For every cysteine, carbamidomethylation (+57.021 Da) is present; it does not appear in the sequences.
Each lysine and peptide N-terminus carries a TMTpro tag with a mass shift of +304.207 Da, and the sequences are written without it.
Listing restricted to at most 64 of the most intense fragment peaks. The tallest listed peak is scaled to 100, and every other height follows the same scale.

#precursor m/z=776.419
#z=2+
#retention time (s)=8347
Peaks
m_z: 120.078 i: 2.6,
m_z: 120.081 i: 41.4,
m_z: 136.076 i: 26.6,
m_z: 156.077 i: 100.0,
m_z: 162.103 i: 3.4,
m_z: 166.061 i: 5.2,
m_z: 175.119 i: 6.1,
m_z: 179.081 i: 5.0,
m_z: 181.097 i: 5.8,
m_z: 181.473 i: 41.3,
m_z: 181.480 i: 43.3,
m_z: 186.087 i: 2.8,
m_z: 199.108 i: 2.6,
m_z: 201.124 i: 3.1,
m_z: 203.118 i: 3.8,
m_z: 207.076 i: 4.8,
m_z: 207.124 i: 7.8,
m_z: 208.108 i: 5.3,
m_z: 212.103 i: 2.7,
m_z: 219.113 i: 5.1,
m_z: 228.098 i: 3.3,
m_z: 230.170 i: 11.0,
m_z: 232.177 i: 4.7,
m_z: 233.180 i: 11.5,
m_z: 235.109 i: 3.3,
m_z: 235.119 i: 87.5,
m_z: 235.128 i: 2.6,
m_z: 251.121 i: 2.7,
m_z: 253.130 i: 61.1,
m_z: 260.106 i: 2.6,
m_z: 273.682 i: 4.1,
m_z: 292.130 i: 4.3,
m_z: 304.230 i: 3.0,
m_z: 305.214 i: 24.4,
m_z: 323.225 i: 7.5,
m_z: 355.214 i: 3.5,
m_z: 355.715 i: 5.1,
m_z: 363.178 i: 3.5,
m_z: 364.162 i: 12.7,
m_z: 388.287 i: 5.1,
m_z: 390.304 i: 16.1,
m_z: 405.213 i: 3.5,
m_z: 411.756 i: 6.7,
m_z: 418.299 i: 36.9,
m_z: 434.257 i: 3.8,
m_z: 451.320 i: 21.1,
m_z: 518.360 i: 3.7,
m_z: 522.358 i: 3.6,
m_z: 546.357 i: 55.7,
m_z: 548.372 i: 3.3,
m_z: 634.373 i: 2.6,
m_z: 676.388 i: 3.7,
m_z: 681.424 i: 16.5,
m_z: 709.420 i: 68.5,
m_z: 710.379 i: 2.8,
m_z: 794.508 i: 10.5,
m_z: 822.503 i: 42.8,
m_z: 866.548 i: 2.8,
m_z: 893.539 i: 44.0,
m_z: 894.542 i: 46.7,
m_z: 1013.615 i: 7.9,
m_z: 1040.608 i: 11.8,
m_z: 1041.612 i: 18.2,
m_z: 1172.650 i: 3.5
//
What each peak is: 156.077 -> y1; 253.130 -> y2; 418.299 -> b1; 546.357 -> b2; 709.420 -> b3; 822.503 -> b4; 893.539 -> b5; 1040.608 -> b6; 235.119 -> y2-H2O; 363.178 -> y3-H2O; 364.162 -> y3-NH3; 390.304 -> a1; 518.360 -> a2; 681.424 -> a3; 794.508 -> a4; 219.113 -> int. AF; 260.106 -> int. MQ; 292.130 -> int. QY; 405.213 -> int. QYL; 120.081 -> immonium F; 136.076 -> immonium Y; 305.214 -> whole tag; 894.542 -> b5 isotope
Best match: LQYLAFMQPH 99%
Modified residues: only the fixed ones
Bonds covered: 8 of 9
Neutral mass: 1550.823 Da
Peptide ends: one end was not made by the enzyme

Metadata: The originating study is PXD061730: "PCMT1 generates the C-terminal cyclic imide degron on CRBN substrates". Species in the dataset: Homo sapiens and Mus musculus. The proteins were cleaved with trypsin. Acquired on Orbitrap Eclipse with HCD.